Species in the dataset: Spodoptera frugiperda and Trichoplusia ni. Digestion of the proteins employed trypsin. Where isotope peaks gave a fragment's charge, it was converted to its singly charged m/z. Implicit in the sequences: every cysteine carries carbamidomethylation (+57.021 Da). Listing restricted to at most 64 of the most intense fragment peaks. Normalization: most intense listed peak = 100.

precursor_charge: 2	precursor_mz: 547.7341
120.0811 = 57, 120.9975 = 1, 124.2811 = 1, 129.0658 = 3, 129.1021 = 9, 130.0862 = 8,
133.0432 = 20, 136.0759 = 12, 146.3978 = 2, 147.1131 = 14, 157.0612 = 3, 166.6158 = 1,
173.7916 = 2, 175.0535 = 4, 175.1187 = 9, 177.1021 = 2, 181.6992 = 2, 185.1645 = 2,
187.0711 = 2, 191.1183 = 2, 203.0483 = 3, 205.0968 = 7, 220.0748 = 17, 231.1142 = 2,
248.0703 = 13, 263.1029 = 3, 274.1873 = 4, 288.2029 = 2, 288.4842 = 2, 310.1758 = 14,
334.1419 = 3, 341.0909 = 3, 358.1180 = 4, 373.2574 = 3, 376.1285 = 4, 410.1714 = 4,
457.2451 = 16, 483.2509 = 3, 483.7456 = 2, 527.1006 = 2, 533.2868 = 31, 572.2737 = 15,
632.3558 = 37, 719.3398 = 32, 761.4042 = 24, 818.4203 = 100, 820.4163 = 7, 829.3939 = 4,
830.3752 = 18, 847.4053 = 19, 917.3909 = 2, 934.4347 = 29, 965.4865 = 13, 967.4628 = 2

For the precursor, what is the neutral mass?
1093.454 Da, i.e. (m/z − 1.00728) × 2.

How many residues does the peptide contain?
A total of 8 residues.

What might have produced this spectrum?
CSQFDFYK [99%]

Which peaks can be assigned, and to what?
- 147.1131: y1 +K
- 310.1758: y2 +Y
- 457.2451: y3 +F
- 572.2737: y4 +D
- 719.3398: y5 +F
- 847.4053: y6 +Q
- 934.4347: y7 +S
- 248.0703: b2 +CS
- 376.1285: b3 +Q
- 129.1021: y1-H2O
- 130.0862: y1-NH3
- 829.3939: y6-H2O
- 830.3752: y6-NH3
- 358.1180: b3-H2O
- 133.0432: a1
- 220.0748: a2
- 263.1029: internal-FD
- 410.1714: internal-FDF
- 120.0811: Imm-F
- 136.0759: Imm-Y